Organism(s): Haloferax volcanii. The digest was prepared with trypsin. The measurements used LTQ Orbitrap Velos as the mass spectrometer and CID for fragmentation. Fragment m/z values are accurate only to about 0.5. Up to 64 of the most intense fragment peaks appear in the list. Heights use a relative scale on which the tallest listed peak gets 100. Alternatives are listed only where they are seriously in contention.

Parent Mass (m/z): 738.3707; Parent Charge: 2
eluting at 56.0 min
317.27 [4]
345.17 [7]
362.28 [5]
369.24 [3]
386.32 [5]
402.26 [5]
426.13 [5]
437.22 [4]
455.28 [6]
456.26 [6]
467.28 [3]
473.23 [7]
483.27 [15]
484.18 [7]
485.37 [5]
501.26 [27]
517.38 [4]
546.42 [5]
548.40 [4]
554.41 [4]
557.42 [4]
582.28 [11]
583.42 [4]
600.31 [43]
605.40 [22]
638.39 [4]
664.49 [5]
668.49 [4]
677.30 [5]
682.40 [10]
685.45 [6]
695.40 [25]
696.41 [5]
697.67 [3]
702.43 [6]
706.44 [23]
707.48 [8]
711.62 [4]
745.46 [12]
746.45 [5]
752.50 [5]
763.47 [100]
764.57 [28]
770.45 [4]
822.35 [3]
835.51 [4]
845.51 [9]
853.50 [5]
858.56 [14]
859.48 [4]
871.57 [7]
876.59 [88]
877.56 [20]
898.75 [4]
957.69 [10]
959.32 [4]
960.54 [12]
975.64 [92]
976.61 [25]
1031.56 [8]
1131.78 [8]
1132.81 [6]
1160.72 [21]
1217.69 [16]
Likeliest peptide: N(deam)GGDGVVLGTGSVSGAK
Confidence in the match: 95%
Alternatives: -
Formula: C60H102N18O25 | Calculated monoisotopic mass: 1474.7264 Da | Precursor error: +0.3 ppm | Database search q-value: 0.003 | Measured neutral mass: 1474.727 Da
Labelled peaks: 317.27 (a4), 345.17 (b4), 362.28 (y4), 402.26 (b5), 473.23 (a6), 483.27 (b6-H2O), 501.26 (b6), 548.40 (y6), 582.28 (b7-H2O), 600.31 (b7), 605.40 (y7), 685.45 (a8), 695.40 (b8-H2O), 706.44 (y8), 707.48 (y8 iso1), 745.46 (y9-H2O), 752.50 (b9-H2O), 763.47 (y9), 764.57 (y9 iso1), 770.45 (b9), 853.50 (b10-H2O), 858.56 (y10-H2O), 871.57 (b10), 876.59 (y10), 877.56 (y10 iso1), 957.69 (y11-H2O), 975.64 (y11), 976.61 (y11 iso1), 1131.78 (y13), 1132.81 (y13 iso1)